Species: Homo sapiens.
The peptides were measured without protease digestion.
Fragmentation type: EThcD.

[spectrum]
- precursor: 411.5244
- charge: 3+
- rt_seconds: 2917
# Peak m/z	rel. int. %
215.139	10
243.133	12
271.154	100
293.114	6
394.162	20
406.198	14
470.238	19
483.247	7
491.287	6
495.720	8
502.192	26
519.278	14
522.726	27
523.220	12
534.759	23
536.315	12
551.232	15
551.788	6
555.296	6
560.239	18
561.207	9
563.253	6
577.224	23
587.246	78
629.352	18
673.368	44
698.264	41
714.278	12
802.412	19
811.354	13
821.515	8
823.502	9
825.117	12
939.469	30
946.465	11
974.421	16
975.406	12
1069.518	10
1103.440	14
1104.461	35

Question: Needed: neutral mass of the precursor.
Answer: 1231.551 Da; that is (m/z − 1.00728) times 3.

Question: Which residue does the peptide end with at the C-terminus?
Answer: Tyrosine, written Y.

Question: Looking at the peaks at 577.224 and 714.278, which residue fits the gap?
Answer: Observed 137.054, residue mass 137.059, matched to histidine (H).

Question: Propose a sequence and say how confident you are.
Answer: LEYIHEHEY
Conf.: near certain

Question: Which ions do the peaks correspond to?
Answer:
* 215.14 = a2
* 243.13 = b2
* 293.11 = y2-H2O
* 406.20 = b3
* 470.24 = c7²⁺
* 491.29 = a4
* 495.72 = y7²⁺
* 519.28 = b4
* 534.76 = c8²⁺
* 536.32 = c4
* 551.23 = y8-H2O²⁺
* 560.24 = y8²⁺
* 561.21 = z4
* 577.22 = y4
* 673.37 = c5
* 698.26 = z5
* 714.28 = y5
* 802.41 = c6
* 811.35 = z6
* 939.47 = c7
* 974.42 = z7
* 1103.44 = z8
* 1104.46 = z8+H

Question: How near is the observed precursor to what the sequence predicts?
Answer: Theoretical m/z = 411.5243, thus error = +0.3 ppm.

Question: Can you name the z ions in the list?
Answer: z4, z5, z6, z7 and z8.

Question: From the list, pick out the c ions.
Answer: c4, c5, c6, c7 and c8.

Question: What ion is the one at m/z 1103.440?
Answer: Ion z8 is the peak at m/z 1103.440: the last 8 residues (EYIHEHEY), charge 1+.